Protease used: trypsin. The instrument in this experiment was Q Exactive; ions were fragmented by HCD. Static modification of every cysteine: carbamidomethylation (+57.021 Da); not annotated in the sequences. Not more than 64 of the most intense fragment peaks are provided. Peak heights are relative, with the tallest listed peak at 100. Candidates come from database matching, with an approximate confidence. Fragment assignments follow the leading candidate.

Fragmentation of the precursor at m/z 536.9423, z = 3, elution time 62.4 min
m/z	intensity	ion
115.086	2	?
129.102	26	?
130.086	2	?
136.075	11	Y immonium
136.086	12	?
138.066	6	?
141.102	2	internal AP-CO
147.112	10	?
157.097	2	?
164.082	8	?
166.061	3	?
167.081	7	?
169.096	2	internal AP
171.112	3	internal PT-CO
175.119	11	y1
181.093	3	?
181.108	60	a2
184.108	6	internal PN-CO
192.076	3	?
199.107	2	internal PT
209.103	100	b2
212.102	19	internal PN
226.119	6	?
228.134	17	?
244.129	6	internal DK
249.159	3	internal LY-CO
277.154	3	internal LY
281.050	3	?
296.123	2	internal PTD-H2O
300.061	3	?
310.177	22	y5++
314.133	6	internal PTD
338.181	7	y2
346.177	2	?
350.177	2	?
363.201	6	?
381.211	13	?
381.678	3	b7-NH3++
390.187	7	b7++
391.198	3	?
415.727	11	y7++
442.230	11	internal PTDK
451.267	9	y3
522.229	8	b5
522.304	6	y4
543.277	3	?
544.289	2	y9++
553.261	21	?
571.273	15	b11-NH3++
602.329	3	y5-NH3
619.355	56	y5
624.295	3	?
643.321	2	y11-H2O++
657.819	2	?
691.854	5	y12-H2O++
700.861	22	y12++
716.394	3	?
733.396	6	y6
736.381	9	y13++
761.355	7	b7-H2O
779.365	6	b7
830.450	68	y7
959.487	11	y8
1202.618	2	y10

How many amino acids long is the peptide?
A total of 14 residues.

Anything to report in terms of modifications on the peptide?
No.

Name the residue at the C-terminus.
Arginine, symbol R.

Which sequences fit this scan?
HAPTDKEPNPALYR [99%]

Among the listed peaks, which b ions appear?
b2, b5 and b7.